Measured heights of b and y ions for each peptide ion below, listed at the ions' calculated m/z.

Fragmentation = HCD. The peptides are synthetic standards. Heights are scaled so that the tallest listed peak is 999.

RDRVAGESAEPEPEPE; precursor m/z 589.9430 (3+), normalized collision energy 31
762.358/999 <b14++>
245.113/955 <y2>
649.310/490 <b12++>
536.263/185 <b10++>
697.837/50 <b13++>
471.209/35 <y4>
584.789/31 <b11++>
272.135/22 <b2>
471.741/16 <b9++>
148.060/16 <y1>
1071.518/14 <b10>
392.707/11 <b7++>
784.406/6 <b7>
1297.613/5 <b12>
428.236/3 <b3>
374.156/2 <y3>

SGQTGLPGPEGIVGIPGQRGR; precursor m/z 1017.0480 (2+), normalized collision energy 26
745.415/999 <y15++>
1109.654/660 <y11>
1363.722/357 <b15>
924.442/279 <b10>
670.374/278 <y6>
1489.823/271 <y15>
840.480/161 <y8>
544.273/157 <b6>
830.468/151 <y17++>
175.119/136 <y1>
973.532/97 <y20++>
880.992/97 <y18++>
939.548/92 <y9>
668.378/89 <y13++>

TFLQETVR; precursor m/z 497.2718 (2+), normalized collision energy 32
745.420/999 <y6>
632.336/665 <y5>
249.123/570 <b2>
504.278/389 <y4>
175.119/221 <y1>
375.235/126 <y3>
362.207/67 <b3>
373.214/49 <y6++>
892.489/46 <y7>
274.187/34 <y2>
446.748/33 <y7++>
316.672/25 <y5++>
490.266/19 <b4>

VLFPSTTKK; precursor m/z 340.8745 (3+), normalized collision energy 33
661.388/999 <y6>
564.335/643 <y5>
331.198/481 <y6++>
477.303/213 <y4>
275.208/209 <y2>
147.113/204 <y1>
376.255/169 <y3>
213.160/134 <b2>
808.456/23 <y7>
404.732/17 <y7++>

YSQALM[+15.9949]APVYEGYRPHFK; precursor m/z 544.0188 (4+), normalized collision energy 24
696.857/999 <y11++>
732.375/361 <y12++>
464.907/319 <y11+++>
563.282/169 <b5>
598.796/127 <y9++>
710.318/117 <b6>
648.330/88 <y10++>
450.198/80 <b4>
805.893/78 <y13++>
488.586/36 <y12+++>
781.355/35 <b7>
251.103/28 <b2>
537.598/25 <y13+++>
379.161/25 <b3>
294.181/17 <y2>
575.292/17 <y14+++>
897.953/17 <y15++>
147.113/14 <y1>
517.264/14 <y8++>
452.743/14 <y7++>
904.479/14 <y7>
1196.585/12 <y9>
862.435/12 <y14++>
670.668/12 <y17+++>
1033.521/10 <y8>
641.658/9 <y16+++>
598.971/7 <y15+++>
977.476/4 <b9>
684.394/3 <y5>
399.533/3 <y9+++>
345.179/3 <y8+++>
847.457/2 <y6>

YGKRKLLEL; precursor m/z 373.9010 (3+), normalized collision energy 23
494.801/999 <b8++>
374.229/526 <y3>
478.816/283 <y8++>
132.102/267 <y1>
430.279/157 <b7++>
373.737/57 <b6++>
261.145/29 <y2>
450.305/23 <y7++>
746.467/13 <b6>
633.383/11 <b5>
221.092/11 <b2>

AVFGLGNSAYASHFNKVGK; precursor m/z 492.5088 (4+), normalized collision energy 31
575.804/999 <y10++>
740.371/626 <y14++>
171.113/528 <b2>
494.272/461 <y9++>
825.423/292 <y16++>
654.838/286 <y12++>
204.134/274 <y2>
611.322/260 <y11++>
458.754/242 <y8++>
147.113/190 <y1>
415.238/154 <y7++>
692.409/154 <y6>
318.181/116 <b3>
916.500/115 <y8>
987.537/102 <y9>
711.860/98 <y13++>
829.468/96 <y7>
303.203/91 <y3>
817.420/88 <b9>
796.913/87 <y15++>
384.205/62 <y10+++>
375.203/62 <b4>
659.351/57 <b7>
746.383/51 <b8>
531.611/47 <y15+++>
1150.600/36 <y10>
431.298/33 <y4>

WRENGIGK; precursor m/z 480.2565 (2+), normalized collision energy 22
472.230/999 <b3>
374.240/899 <y4>
204.134/657 <y2>
147.113/319 <y1>
343.188/68 <b2>
317.218/27 <y3>

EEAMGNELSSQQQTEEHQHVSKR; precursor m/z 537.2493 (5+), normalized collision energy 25
603.626/999 <y15+++>
574.615/300 <y14+++>
761.277/268 <b7>
753.874/203 <y12++>
641.321/196 <y16+++>
625.815/179 <y10++>
689.845/160 <y11++>
575.292/159 <y9++>
545.605/145 <y13+++>
632.234/77 <b6>
817.903/60 <y13++>
861.419/45 <y14++>
502.918/40 <y12+++>
904.935/40 <y15++>
684.335/32 <y17+++>
175.119/30 <y1>
259.092/28 <b2>
330.130/25 <b3>
741.356/23 <y19+++>
510.770/23 <y8++>
417.546/22 <y10+++>
446.249/21 <y7++>
461.170/19 <b4>

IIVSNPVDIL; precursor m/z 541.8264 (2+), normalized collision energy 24
838.467/999 <b8>
132.102/464 <y1>
245.186/410 <y2>
527.319/207 <b5>
227.175/167 <b2>
723.440/152 <b7>
556.334/136 <y5>
360.213/86 <y3>

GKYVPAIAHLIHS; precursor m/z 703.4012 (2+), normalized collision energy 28
958.547/999 <y9>
448.255/502 <b4>
349.187/209 <b3>
186.124/177 <b2>
1057.615/125 <y10>
529.311/122 <y10++>
243.109/121 <y2>
479.777/112 <y9++>
677.373/87 <y6>
1220.679/81 <y11>
1163.693/67 <b11>
606.336/57 <y5>
610.843/35 <y11++>
861.494/32 <y8>
790.457/31 <y7>
356.193/29 <y3>
469.277/26 <y4>
1050.609/24 <b10>
729.429/23 <b7>
106.050/15 <y1>
937.525/14 <b9>
800.466/12 <b8>

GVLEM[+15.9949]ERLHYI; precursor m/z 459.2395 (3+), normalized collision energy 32
295.165/999 <y2>
553.769/681 <y8++>
610.311/595 <y9++>
157.097/529 <b2>
977.487/246 <y7>
489.247/235 <y7++>
132.102/217 <y1>
675.302/196 <b6>
830.452/195 <y6>
432.224/187 <y3>
1106.530/145 <y8>
701.409/118 <y5>